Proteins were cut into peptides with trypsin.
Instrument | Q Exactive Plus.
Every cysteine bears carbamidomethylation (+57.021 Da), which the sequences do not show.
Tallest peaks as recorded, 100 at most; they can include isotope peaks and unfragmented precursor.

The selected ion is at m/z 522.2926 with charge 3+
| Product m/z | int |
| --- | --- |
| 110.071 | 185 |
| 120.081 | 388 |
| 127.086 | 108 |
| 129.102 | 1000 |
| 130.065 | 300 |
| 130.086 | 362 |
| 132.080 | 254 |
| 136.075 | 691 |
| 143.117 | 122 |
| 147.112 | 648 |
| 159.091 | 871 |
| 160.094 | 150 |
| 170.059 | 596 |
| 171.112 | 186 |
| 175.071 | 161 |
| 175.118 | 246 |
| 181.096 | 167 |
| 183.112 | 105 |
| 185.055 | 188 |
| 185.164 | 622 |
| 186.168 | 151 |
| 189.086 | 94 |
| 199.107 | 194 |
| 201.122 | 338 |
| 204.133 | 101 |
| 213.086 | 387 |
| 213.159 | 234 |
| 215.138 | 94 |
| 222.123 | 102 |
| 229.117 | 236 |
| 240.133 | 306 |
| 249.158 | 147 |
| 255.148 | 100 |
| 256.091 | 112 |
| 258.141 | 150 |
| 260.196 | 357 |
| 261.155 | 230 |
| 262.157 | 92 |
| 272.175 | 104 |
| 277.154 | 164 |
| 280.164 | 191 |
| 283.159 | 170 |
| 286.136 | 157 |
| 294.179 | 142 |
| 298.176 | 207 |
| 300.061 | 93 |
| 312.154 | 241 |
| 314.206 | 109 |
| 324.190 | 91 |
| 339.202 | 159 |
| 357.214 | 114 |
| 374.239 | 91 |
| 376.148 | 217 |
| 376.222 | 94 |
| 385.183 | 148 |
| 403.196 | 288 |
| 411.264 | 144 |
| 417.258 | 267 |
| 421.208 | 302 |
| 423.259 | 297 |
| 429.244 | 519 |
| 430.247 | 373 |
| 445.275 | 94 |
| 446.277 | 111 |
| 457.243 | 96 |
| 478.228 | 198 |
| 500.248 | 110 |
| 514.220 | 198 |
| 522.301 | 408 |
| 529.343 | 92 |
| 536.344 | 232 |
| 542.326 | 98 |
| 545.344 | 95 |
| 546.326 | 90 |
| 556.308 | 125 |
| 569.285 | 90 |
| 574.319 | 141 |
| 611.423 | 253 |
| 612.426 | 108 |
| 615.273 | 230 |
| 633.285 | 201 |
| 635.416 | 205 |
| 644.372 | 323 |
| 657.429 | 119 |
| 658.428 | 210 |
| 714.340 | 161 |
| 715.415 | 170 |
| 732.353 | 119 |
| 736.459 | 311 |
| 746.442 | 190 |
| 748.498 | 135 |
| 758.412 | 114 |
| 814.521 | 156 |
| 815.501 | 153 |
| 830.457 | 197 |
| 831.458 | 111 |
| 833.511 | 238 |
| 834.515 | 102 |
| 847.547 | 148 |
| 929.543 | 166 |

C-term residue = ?
K, lysine.

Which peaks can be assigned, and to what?
129.102 = y1-H2O+; 130.086 = y1-NH3+; 136.075 = Imm-Y; 147.112 = y1+; 240.133 = b2-H2O+; 258.141 = b2+; 260.196 = y2+; 280.164 = internal-VPT-H2O; 298.176 = internal-VPT; 312.154 = internal-PDV; 314.206 = internal-TVI; 376.148 = internal-YPD; 376.222 = internal-VIY; 403.196 = b3-H2O+; 417.258 = y7++; 421.208 = b3+; 423.259 = y3+; 500.248 = b4-H2O+; 536.344 = y4+; 574.319 = internal-PTVIY; 615.273 = b5-H2O+; 633.285 = b5+; 635.416 = y5+; 714.340 = b6-H2O+; 732.353 = b6+; 736.459 = y6+; 815.501 = y7-H2O+; 833.511 = y7+; 834.515 = y7+ M+1

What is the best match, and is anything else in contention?
  EKYPDVPTVIYIK	99%
Probably co-isolated: IDGVIVALGGK (2+), giving 204.133 = y2+; 229.117 = b2+; 261.155 = y3+; 286.136 = b3+; 374.239 = y4+; 445.275 = y5+; 657.429 = y7+